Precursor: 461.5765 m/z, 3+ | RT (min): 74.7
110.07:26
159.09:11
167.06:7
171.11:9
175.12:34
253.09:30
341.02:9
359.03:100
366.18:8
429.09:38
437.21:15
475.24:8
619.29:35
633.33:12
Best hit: HDIALTLGSGWGR [0.99]
PTMs: none
Monoisotopic mass: 1381.7102 Da
Mass error: -1.9 ppm
Explained intensity: 55%
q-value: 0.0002
Observed mass: 1381.708 Da
Annotated peaks:
110.07:26 = imm. H
159.09:11 = imm. W
167.06:7 = n/a
171.11:9 = int. LG
175.12:34 = y1+
253.09:30 = b2+
341.02:9 = n/a
359.03:100 = n/a
366.18:8 = b3+
429.09:38 = n/a
437.21:15 = b4+
475.24:8 = y4+
619.29:35 = y6+
633.33:12 = b6-H2O+

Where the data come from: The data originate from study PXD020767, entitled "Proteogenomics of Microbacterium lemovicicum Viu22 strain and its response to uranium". Taxonomy: Microbacterium sp. LEw-1055. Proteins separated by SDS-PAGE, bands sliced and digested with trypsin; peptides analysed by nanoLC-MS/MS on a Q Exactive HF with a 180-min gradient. Sample conditions: strain: Viu22. Protein digestion was performed with trypsin. Analysis was carried out on Q Exactive HF.